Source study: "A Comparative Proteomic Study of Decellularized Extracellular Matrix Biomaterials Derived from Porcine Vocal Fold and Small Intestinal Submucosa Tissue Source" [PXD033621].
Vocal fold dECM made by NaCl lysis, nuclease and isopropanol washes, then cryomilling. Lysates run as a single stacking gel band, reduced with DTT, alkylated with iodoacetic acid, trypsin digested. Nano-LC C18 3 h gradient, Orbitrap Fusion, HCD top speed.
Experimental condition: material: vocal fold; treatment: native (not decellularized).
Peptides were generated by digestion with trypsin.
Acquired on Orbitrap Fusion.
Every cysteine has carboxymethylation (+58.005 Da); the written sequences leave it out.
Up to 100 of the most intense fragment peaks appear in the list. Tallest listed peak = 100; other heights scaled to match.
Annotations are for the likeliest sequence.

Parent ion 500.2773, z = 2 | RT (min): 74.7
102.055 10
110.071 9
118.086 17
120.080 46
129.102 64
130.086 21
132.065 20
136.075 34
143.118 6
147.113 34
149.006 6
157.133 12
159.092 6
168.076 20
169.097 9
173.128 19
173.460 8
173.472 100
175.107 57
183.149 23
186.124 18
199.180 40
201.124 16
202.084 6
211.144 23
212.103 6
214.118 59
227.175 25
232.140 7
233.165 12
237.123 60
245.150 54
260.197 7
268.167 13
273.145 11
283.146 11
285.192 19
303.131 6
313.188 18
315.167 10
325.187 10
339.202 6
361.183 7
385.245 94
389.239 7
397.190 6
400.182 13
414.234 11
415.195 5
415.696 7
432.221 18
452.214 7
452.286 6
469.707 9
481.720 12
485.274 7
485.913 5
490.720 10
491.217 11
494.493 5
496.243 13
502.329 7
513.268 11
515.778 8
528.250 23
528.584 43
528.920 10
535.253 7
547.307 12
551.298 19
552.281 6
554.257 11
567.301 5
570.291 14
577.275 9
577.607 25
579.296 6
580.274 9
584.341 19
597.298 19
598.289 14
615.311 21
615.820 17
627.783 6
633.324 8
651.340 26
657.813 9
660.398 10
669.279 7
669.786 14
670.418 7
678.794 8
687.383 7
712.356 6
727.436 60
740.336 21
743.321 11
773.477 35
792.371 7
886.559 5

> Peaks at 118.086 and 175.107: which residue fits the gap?
The spacing of 57.021 matches glycine (G), whose residue mass is 57.021.

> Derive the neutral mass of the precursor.
It comes to 998.540 Da, via (m/z − 1.00728) × 2.

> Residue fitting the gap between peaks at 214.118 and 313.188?
Delta = 99.070; match: valine (V) (residue mass 99.068).

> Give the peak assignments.
118.09 = y1 +V, 175.11 = y2 +G, 385.25 = y4 +PL, 214.12 = b3 +GGV, 313.19 = b4 +V, 414.23 = b5 +T, 615.31 = b7 +SN, 712.36 = b8 +P, 597.30 = b7-H2O, 598.29 = b7-NH3, 186.12 = a3, 285.19 = a4

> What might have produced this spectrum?
GGVVTSNPLGV
Probability: 99%

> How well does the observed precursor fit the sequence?
The calculated m/z is 500.2771, so the error is +0.4 ppm.

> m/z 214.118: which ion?
Ion b3 is the peak at m/z 214.118: the first 3 residues (GGV), charge 1+.

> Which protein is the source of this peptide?
Very long-chain specific acyl-CoA dehydrogenase, mitochondrial (ACADVL, A0A8D1QAI8), residues 876 to 886 (other genes whose proteins hold it: 1).

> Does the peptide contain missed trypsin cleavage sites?
No missed cleavages.